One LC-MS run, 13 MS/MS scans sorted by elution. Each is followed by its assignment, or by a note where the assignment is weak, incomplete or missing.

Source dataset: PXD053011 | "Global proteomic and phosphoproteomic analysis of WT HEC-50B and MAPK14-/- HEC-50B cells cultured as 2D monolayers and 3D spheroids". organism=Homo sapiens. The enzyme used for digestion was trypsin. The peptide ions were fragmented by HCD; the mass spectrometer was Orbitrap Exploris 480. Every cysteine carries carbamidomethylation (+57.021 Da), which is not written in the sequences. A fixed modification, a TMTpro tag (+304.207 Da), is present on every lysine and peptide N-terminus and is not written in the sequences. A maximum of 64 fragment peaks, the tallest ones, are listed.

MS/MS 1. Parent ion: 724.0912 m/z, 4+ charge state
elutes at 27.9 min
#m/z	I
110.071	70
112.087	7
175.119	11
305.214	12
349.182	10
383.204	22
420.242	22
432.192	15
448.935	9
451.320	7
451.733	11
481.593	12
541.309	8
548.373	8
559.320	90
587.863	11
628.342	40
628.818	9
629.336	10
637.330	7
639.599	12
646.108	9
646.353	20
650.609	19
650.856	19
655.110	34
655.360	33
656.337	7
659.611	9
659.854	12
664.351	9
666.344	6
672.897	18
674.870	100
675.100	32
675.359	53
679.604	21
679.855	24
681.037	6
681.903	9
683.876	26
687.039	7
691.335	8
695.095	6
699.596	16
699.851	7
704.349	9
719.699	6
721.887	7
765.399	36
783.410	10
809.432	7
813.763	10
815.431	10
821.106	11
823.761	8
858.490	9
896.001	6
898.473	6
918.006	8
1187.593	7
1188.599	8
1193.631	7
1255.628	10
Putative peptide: DKPRS(ph)TS(ph)PAGQHHS(ph)PISSR [80%]; else DKPRS(ph)T(ph)SPAGQHHS(ph)PISSR [10%]; else DKPRST(ph)S(ph)PAGQHHS(ph)PISSR [5%]
Positional isomers that this scan does not fully resolve.
Protein match: Zinc finger CCCH domain-containing protein 13 (ZC3H13, Q5T200)
Location: 312-330
Measured neutral mass: 2892.336 Da
Peaks accounted for under the best match: 559.320 y5, 110.071 H immonium, 628.342 y6-H3PO4, 765.399 y7-H3PO4, 383.204 y7-H3PO4++, 420.242 b1, 699.596 precursor-H3PO4++++, 432.192 y7++, 305.214 whole tag, 451.733 y8-H3PO4++, 587.863 b5-H3PO4++, 175.119 y1, 349.182 y3, 1255.628 y12-H3PO4, 541.309 y5-H2O, 721.887 b7-H3PO4++, 112.087 R-NH3 immonium, 699.851 precursor-H3PO4++++ iso1, 898.473 b11-H3PO4++

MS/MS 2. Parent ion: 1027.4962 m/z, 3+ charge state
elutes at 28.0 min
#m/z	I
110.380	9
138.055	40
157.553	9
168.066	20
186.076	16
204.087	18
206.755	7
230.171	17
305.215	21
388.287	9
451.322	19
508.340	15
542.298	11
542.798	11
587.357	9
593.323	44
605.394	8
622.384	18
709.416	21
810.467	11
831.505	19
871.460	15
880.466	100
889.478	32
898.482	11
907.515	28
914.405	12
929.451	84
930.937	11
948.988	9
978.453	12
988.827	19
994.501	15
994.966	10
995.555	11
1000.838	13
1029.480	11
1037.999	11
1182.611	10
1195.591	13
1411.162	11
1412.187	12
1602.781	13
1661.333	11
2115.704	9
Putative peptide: SSNPPARS(ph)QSSDTEQQSPTSGGGK picked at isotope +2 [40%]; else SSNPPARSQSSDTEQQS(ph)PTSGGGK picked at isotope +2 [35%]
Positional isomers that this scan does not fully resolve.
Measured neutral mass: 3079.467 Da (M+2 peak)
Peaks accounted for under the best match: 593.323 b3, 907.515 y7, 709.416 y5, 305.215 whole tag, 451.322 y1, 622.384 y4, 508.340 y2, 810.467 y6, 542.798 b8-H3PO4++ iso1, 542.298 b8-H3PO4++

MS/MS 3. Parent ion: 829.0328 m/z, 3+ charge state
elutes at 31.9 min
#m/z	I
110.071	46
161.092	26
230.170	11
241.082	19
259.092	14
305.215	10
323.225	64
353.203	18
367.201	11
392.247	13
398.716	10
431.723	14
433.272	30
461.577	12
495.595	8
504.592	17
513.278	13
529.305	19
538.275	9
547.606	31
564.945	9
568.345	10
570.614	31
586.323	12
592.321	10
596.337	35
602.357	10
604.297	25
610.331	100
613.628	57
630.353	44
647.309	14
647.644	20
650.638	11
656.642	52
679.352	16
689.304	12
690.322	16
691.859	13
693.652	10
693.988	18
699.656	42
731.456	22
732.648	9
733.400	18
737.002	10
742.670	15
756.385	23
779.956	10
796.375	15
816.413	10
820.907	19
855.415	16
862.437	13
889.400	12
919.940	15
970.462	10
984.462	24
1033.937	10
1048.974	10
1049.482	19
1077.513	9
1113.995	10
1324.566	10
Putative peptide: SHTPSFTSCSSSHS(ph)PPGPSR picked at isotope +1 [65%]
Measured neutral mass: 2484.077 Da (M+1 peak)
Peaks accounted for: 610.331 y6, 110.071 H immonium, 630.353 b3, 529.305 b2, 679.352 y7-H3PO4, 513.278 y5, 392.247 b1, 398.716 b5-H2O++, 305.215 whole tag, 1324.566 y13-H3PO4, 816.413 y8-H3PO4, 592.321 y6-H2O, 602.357 a3, 1077.513 y11-H3PO4

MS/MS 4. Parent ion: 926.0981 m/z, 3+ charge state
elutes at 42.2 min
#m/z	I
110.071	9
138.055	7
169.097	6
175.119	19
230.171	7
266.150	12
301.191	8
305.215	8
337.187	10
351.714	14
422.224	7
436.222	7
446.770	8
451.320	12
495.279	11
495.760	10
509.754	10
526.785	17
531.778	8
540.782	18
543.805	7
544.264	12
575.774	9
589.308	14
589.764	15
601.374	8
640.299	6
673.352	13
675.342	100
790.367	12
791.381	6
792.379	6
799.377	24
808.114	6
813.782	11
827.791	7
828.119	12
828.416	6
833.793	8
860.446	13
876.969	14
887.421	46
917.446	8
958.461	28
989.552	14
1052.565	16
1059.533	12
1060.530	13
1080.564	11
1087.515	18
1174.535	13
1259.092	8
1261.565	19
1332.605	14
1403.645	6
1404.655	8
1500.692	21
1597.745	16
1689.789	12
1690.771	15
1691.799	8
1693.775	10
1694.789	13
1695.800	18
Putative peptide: RAS(ph)TAFCPPAASSEAPDGPSSTAR picked at isotope +1 [95%]
Monoisotopic mass: 2774.2656 Da
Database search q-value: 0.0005
Protein match: Membrane-associated phosphatidylinositol transfer protein 1 (PITPNM1, O00562)
Location: 662-685
Measured neutral mass: 2775.272 Da (M+1 peak)
Peaks accounted for: 675.342 y7, 887.421 y9, 958.461 y10, 799.377 y17++, 1500.692 y16, 1261.565 y13, 175.119 y1, 540.782 b7-H3PO4++, 1597.745 y17, 351.714 b4-H3PO4++, 589.308 b8-H3PO4++, 1332.605 y14, 673.352 b10-H3PO4++, 1174.535 y12, 790.367 y8, 266.150 PPA internal, 1080.564 b7-H3PO4, 509.754 b6++, 337.187 PPAA internal, 601.374 b3-H3PO4, 1404.655 y15 iso1, 305.215 whole tag, 301.191 b3-H3PO4++, 436.222 b5++, 1403.645 y15, 169.097 PA internal, 792.379 b12-H2O++

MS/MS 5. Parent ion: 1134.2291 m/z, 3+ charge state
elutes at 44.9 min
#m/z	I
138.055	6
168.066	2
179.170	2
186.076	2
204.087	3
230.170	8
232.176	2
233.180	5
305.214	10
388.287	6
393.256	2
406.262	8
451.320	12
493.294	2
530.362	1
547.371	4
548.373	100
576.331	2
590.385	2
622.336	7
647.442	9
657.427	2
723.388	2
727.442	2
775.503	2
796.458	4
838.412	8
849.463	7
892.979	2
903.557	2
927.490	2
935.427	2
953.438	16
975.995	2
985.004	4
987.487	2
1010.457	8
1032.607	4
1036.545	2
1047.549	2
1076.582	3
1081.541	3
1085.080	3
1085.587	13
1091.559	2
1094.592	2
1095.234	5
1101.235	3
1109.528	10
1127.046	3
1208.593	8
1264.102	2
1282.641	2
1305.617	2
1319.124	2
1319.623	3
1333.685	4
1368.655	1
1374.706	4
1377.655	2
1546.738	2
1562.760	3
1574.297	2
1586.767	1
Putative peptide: TSETDDGVVGKSS(ph)DGEDEQQVPK picked at isotope +1 [90%]; else TSETDDGVVGKS(ph)SDGEDEQQVPK picked at isotope +1 [10%]
Positional isomers that this scan does not fully resolve.
Monoisotopic mass: 3398.6548 Da
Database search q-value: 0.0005
Protein match: Nuclear factor interleukin-3-regulated protein (NFIL3, Q16649)
Location: 274-296
Measured neutral mass: 3399.665 Da (M+1 peak)
Peaks accounted for under the best match: 548.373 y2, 953.438 b6, 451.320 y1, 305.214 whole tag, 1109.528 b8, 647.442 y3, 1208.593 b9, 838.412 b5, 406.262 b1, 1010.457 b7, 849.463 b11++, 622.336 b3, 985.004 b14-H3PO4++, 1333.685 y9, 1032.607 y6, 1101.235 precursor-H3PO4+++, 775.503 y4, 927.490 b13-H3PO4++, 903.557 y5, 723.388 b4, 1264.102 b19-H3PO4++, 493.294 b2, 1047.549 y14-H3PO4++, 1377.655 b21-H3PO4++, 935.427 b6-H2O, 892.979 b12++, 530.362 y2-H2O

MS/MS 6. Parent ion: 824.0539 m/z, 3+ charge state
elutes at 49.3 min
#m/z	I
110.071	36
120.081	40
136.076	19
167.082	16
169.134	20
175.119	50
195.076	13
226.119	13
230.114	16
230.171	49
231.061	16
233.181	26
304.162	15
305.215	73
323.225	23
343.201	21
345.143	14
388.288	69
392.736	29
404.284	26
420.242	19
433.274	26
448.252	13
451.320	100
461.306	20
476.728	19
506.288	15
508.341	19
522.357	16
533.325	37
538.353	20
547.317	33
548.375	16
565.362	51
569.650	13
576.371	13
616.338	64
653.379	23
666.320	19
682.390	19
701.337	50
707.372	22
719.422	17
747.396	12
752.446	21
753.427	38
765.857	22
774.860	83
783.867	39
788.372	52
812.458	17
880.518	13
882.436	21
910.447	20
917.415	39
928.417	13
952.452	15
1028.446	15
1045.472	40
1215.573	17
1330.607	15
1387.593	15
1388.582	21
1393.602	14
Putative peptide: QNS(ph)PVTQDGIQESPWQDR picked at isotope +1 [99%]
Monoisotopic mass: 2468.1294 Da
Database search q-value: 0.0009
Protein match: Breast cancer anti-estrogen resistance protein 3 (BCAR3, O75815)
Location: 81-98
Measured neutral mass: 2469.140 Da (M+1 peak)
Peaks accounted for: 305.215 whole tag, 616.338 b3-H3PO4, 788.372 y6, 175.119 y1, 701.337 y5, 1045.472 y8, 917.415 y7, 547.317 b2, 433.274 b1, 910.447 b5, 1215.573 y10, 812.458 b5-H3PO4, 1330.607 y11, 1028.446 y8-NH3, 345.143 TQD internal

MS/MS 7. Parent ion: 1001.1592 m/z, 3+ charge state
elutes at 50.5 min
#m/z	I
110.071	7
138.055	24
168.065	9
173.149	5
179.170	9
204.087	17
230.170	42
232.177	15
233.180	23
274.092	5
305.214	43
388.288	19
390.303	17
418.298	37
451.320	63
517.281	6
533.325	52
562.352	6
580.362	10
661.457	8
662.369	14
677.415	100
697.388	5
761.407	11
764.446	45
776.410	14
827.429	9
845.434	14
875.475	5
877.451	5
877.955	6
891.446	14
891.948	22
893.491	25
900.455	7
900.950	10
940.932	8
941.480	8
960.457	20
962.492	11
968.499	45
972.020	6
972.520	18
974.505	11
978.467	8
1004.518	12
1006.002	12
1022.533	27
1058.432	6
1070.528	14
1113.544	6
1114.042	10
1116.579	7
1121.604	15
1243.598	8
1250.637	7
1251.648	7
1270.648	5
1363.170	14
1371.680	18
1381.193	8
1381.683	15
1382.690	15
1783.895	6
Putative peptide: IDENS(ph)DKEMEVEESPEK picked at isotope +1 [99%]
Monoisotopic mass: 2999.4504 Da
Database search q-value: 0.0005
Protein match: Formin-binding protein 4 (FNBP4, Q8N3X1)
Location: 495-511
Measured neutral mass: 3000.456 Da (M+1 peak)
Peaks accounted for: 677.415 y3, 451.320 y1, 533.325 b2, 764.446 y4, 305.214 whole tag, 418.298 b1, 1022.533 y6, 893.491 y5, 891.948 b10-H3PO4++ iso1, 960.457 b6-H3PO4, 972.520 y11++ iso1, 390.303 a1, 1382.690 y9 iso1, 1121.604 y7, 1381.683 y9, 662.369 b3, 845.434 b5-H3PO4, 776.410 b4, 891.446 b10-H3PO4++, 1004.518 y6-H2O, 761.407 b8-H3PO4++, 580.362 y2, 1114.042 b14-H3PO4++ iso1, 1251.648 y8 iso1, 1250.637 y8, 562.352 y2-H2O, 972.020 y11++, 1058.432 b6, 1113.544 b14-H3PO4++, 875.475 y5-H2O

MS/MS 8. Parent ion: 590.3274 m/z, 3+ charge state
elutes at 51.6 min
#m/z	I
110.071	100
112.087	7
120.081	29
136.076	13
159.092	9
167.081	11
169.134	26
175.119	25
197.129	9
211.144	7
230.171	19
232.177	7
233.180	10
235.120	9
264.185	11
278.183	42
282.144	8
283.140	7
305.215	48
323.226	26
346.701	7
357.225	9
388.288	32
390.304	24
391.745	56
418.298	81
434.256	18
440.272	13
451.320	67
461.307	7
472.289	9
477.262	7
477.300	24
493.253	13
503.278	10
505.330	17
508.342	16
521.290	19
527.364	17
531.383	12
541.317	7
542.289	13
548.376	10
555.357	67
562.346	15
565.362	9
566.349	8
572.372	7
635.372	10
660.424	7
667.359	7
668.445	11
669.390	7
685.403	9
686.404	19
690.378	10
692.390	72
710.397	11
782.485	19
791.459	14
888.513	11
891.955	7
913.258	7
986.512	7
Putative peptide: IHLNPVGS(ph)DK picked at isotope +1 [99%]
Monoisotopic mass: 1766.9577 Da
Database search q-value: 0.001
Protein match: Dystonin (DST, Q03001)
Location: 2495-2504
Measured neutral mass: 1767.960 Da (M+1 peak)
Peaks accounted for: 110.071 H immonium, 418.298 b1, 692.390 y4-H3PO4, 555.357 b2, 451.320 y1, 391.745 b4++, 305.215 whole tag, 278.183 b2++, 169.134 PV-CO internal, 390.304 a1, 782.485 b4, 527.364 a2, 791.459 y5-H3PO4, 440.272 b5++, 888.513 y6-H3PO4, 668.445 b3, 635.372 y3-H3PO4, 197.129 PV internal, 566.349 y2, 346.701 y4-H3PO4++

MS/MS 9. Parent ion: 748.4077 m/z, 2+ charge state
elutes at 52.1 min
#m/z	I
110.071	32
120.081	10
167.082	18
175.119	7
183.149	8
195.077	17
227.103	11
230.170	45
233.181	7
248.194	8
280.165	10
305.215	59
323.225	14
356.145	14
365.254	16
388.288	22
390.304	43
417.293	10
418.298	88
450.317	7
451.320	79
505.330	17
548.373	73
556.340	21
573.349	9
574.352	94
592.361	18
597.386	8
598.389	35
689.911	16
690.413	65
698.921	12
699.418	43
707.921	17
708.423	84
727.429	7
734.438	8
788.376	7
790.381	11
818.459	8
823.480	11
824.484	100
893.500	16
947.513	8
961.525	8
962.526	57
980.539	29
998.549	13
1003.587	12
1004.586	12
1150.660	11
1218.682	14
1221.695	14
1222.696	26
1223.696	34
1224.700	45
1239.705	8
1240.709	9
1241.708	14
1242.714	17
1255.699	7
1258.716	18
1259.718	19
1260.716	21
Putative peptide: ISS(ph)PEFK [99%]
Monoisotopic mass: 1494.7980 Da
Protein match: Neuroblast differentiation-associated protein AHNAK (AHNAK, Q09666)
Location: 175-181
Measured neutral mass: 1494.801 Da
Peaks accounted for: 824.484 y4, 574.352 b3-H3PO4, 418.298 b1, 451.320 y1, 305.215 whole tag, 390.304 a1, 699.418 precursor-H3PO4++, 598.389 y2, 980.539 y6-H3PO4, 505.330 b2, 893.500 y5-H3PO4, 120.081 F immonium, 947.513 b6-H3PO4, 727.429 y3

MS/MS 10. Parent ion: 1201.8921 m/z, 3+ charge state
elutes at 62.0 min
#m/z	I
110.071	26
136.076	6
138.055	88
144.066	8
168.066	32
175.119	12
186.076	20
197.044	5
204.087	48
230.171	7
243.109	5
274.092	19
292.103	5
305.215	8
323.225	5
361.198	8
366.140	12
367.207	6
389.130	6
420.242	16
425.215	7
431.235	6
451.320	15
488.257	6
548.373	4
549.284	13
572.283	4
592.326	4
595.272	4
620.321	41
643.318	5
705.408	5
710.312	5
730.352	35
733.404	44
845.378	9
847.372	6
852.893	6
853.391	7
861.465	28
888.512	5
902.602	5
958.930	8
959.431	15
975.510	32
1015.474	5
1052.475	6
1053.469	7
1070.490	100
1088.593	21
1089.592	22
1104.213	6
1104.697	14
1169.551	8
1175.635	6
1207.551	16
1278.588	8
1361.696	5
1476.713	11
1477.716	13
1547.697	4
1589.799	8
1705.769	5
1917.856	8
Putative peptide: DEALQNISADDLPDS(ph)ASQAAHPQDSAFSYR [65%]; else DEALQNISADDLPDSAS(ph)QAAHPQDSAFSYR [20%]
Positional isomers that this scan does not fully resolve.
Protein match: GTPase-activating protein and VPS9 domain-containing protein 1 (GAPVD1, Q14C86)
Location: 1089-1118
Measured neutral mass: 3602.654 Da
Peaks accounted for under the best match: 1070.490 y9, 733.404 b4, 620.321 b3, 730.352 y6, 975.510 b6, 861.465 b5, 110.071 H immonium, 1089.592 b7 iso1, 1088.593 b7, 1207.551 y10, 420.242 b1, 959.431 y18-H3PO4++ iso1, 549.284 b2, 1477.716 b11 iso1, 175.119 y1, 1476.713 b11, 845.378 y7, 958.930 y18-H3PO4++, 1589.799 b12, 1278.588 y11, 305.215 whole tag, 853.391 y16-H3PO4++ iso1, 1053.469 y9-NH3, 425.215 y3, 389.130 SADD internal, 1052.475 y9-H2O, 852.893 y16-H3PO4++, 1175.635 b8, 136.076 Y immonium, 705.408 a4, 243.109 QN internal, 1015.474 y19-H3PO4++, 643.318 y5, 1361.696 b10, 1547.697 y14-NH3, 595.272 y10-H2O++, 592.326 a3, 572.283 y4

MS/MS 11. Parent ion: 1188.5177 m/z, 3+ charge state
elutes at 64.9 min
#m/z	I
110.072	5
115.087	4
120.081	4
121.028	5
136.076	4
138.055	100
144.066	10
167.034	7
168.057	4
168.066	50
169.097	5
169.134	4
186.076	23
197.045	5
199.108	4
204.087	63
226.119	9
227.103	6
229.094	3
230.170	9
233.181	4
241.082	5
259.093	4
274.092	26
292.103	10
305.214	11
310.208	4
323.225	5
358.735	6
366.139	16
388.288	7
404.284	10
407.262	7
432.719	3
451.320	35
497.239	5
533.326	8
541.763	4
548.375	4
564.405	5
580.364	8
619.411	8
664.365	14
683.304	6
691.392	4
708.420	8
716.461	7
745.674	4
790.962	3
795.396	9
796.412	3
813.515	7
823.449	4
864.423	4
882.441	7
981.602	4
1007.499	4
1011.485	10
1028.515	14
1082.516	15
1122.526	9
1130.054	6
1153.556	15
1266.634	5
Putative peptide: VEMMSEAALNGNGDDLNNYDS(ph)DDQEK picked at isotope +1 [50%]; else VEMMSEAALNGN(deam)GDDLNNY(ph)DSDDQEK [20%]; else VEMMSEAALN(deam)GNGDDLNNY(ph)DSDDQEK [15%]
Protein match: CAP-Gly domain-containing linker protein 1 (CLIP1, P30622)
Location: 1344-1369
Measured neutral mass: 3562.531 Da (M+1 peak)
Peaks accounted for under the best match: 451.320 y1, 1153.556 b8, 1082.516 b7, 664.365 b3, 305.214 whole tag, 404.284 b1, 1011.485 b6, 1122.526 y7-H3PO4, 533.326 b2, 580.364 y2, 708.420 y3, 882.441 b5, 1266.634 b9, 136.076 Y immonium, 823.449 y4, 864.423 b5-H2O, 1007.499 y6-H3PO4, 691.392 y3-NH3, 229.094 GNG internal

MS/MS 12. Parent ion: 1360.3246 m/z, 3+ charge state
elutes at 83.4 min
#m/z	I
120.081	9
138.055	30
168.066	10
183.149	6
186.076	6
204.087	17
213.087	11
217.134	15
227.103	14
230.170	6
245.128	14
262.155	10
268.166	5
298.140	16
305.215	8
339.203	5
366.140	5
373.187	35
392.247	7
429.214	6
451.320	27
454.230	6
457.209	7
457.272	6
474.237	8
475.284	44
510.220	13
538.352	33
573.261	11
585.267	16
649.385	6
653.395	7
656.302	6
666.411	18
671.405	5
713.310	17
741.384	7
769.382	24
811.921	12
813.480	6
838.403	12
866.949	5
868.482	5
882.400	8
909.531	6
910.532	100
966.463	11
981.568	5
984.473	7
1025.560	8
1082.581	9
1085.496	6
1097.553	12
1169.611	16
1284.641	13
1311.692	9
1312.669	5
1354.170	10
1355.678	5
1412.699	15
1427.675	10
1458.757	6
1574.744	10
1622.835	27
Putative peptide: ST(ph)PVSQLGSADFPEAPDPFQPLGADSGDPFQSK picked at isotope +1 [90%]; else ST(ph)PVSQLGSADFPEAPDPFQ(deam)PLGADSGDPFQSK [5%]
The extra dalton could be deamidation or an isotope peak.
Monoisotopic mass: 4076.9542 Da
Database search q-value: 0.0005
Protein match: Epidermal growth factor receptor substrate 15-like 1 (EPS15L1, Q9UBC2)
Location: 796-828
Measured neutral mass: 4077.952 Da (M+1 peak)
Peaks accounted for under the best match: 910.532 y5, 475.284 b2-H3PO4, 373.187 PFQ internal, 538.352 y2, 1622.835 y13, 451.320 y1, 769.382 b4, 666.411 y3, 298.140 PEA internal, 585.267 PDPFQ internal, 1169.611 y8, 1412.699 y11, 217.134 FP-CO internal, 245.128 FP internal, 227.103 PE internal, 510.220 PEAPD internal, 1284.641 y9, 838.403 b5-H2O, 1097.553 b7, 811.921 y13++, 213.087 PD internal, 573.261 b2, 966.463 b6-H2O, 1427.675 b11, 1574.744 b12, 1082.581 y7, 120.081 F immonium, 305.215 whole tag, 1025.560 y6, 984.473 b6, 741.384 a4, 457.209 PDPF internal, 392.247 b1, 813.480 y4, 454.230 PLGAD internal, 649.385 y3-NH3, 1355.678 y10, 339.203 QPL internal, 268.166 PLG internal, 866.949 y14-H2O++, 671.405 b4-H3PO4

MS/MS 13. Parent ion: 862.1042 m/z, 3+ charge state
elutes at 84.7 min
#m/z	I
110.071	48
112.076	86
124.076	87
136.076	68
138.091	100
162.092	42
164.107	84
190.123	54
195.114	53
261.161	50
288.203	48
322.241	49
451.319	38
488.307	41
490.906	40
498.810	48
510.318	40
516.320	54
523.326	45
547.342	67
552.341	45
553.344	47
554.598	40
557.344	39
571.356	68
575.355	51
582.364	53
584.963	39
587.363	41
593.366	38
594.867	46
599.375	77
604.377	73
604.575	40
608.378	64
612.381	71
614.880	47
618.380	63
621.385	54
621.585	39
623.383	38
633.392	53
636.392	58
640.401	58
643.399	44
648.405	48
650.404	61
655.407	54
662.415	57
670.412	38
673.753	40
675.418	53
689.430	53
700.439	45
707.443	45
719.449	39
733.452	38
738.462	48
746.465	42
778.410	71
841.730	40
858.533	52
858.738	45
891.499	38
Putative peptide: IAECLQTISDLETECLDLR picked at isotope +1 [40%]
Measured neutral mass: 2583.291 Da (M+1 peak)
Peaks accounted for: 778.410 b4, 618.380 b3, 516.320 y4, 288.203 y2, 891.499 b5